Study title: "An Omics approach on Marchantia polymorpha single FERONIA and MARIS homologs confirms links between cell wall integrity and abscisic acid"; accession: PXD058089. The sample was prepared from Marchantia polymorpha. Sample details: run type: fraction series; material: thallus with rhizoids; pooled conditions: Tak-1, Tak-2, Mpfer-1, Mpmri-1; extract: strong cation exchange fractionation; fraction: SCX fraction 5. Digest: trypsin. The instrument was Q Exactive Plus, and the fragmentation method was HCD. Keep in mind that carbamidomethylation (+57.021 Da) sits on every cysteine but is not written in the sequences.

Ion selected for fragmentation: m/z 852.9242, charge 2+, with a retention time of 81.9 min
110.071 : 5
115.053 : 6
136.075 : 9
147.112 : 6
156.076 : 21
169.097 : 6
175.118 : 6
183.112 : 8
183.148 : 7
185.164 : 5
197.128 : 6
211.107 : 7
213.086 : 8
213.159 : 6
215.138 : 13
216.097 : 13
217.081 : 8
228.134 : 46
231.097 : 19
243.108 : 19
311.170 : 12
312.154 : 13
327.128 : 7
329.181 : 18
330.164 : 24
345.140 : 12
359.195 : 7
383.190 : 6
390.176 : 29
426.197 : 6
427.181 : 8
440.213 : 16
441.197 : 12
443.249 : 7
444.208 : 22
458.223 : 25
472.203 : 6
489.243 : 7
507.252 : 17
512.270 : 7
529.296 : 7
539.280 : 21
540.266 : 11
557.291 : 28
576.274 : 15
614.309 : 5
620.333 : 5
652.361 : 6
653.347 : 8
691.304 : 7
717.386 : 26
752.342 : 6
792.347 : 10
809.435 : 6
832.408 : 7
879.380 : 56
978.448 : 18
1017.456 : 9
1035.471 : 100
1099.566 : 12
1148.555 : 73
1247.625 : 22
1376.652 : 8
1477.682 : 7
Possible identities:
#1 LNTEVIGVSTDSVFSH, high
Mods: none | Calculated mass: 1703.8366 Da | Precursor error: -1.6 ppm | Bonds covered: 14 of 15 | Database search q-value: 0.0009 | Measured neutral mass: 1703.834 Da | Specificity: one end was not made by the enzyme
Fragment matches:
immonium H 110.071
y1 156.076
int(VI-28) 185.164
b2-17 211.107
int(TE-18) 213.086
int(VI) 213.159
int(NT) 216.097
int(TD) 217.081
b2 228.134
int(TE) 231.097
y2 243.108
b3-18 311.170
b3-17 312.154
int(NTE-18) 327.128
b3 329.181
int(TEV) 330.164
int(NTE) 345.140
y3 390.176
b4-18 440.213
b4-17 441.197
int(TEVI) 443.249
int(NTEV) 444.208
b4 458.223
y4 489.243
a5 529.296
b5-18 539.280
b5-17 540.266
b5 557.291
y5 576.274
b6-18 652.361
b6-17 653.347
y6 691.304
y7 792.347
b8-17 809.435
y8 879.380
y9 978.448
y10-18 1017.456
y10 1035.471
y11 1148.555
y12 1247.625
y13 1376.652